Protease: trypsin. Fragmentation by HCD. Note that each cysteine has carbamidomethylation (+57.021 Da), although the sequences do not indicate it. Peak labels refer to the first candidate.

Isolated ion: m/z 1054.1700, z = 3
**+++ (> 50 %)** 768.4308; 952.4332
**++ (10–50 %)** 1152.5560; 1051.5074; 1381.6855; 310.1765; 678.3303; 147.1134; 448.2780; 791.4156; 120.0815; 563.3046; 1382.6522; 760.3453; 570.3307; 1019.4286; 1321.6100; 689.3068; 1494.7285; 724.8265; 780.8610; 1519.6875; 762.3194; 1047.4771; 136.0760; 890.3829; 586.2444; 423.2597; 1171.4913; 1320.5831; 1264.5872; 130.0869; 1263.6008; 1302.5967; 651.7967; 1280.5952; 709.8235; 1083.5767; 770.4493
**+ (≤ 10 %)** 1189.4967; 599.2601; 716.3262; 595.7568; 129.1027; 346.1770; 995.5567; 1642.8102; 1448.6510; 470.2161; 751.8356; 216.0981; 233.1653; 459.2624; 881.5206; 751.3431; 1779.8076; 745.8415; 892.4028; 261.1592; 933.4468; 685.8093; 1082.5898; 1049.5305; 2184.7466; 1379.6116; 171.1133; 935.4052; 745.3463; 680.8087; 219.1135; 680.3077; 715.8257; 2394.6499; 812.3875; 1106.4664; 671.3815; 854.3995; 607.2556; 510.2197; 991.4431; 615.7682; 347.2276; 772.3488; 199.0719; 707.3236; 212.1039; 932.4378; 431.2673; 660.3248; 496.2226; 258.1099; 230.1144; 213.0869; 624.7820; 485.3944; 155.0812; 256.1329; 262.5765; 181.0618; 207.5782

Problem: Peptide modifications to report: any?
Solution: The answer is yes: deamidation on Q18.

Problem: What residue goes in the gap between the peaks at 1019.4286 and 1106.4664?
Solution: The spacing comes out at 87.0378. That corresponds to serine (S), residue mass 87.0320.

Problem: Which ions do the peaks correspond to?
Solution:
ion	m/z
y(1) +K	147.1134
y(3) +TV	347.2276
y(4) +T	448.2780
y(5) +D	563.3046
y(6) +D	678.3303
y(7) +L	791.4156
y(11)	1280.5952
y(13) +LT	1494.7285
b(4)	470.2161
b(5) +E	599.2601
b(6) +Y	762.3194
b(7) +Q	890.3829
b(8) +E	1019.4286
b(8)++	510.2197
b(9) +S	1106.4664
b(11) +TI	1320.5831
b(12)++ +G	689.3068
b(13) +A	1448.6510
b(13)++	724.8265
b(14) +A	1519.6875
b(14)++	760.3453
b(16) +FL	1779.8076
y(1)-H2O	129.1027
y(1)-NH3	130.0869
y(6)-H2O	660.3248
y(8)-H2O	933.4468
y(11)-NH3	1263.6008
y(14)-H2O++	812.3875
b(10)-H2O	1189.4967
b(11)-H2O	1302.5967
b(11)-H2O++	651.7967
b(12)-H2O++	680.3077
b(13)-H2O++	715.8257
b(13)-NH3++	716.3262
b(14)-H2O++	751.3431
b(14)-NH3++	751.8356
b(17)-NH3++	932.4378
b(19)-NH3++	1047.4771
int IG	171.1133
int AF	219.1135
int QE-CO	230.1144
int FL-CO	233.1653
int QE	258.1099
int FL	261.1592
imm(F)	120.0815
imm(Y)	136.0760
b(12)-H2O++ M+1	680.8087

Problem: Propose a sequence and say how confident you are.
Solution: GQFHEYQESTIGAAFLTQ[Deamidated]TVCLDDTTVK, probability 0.98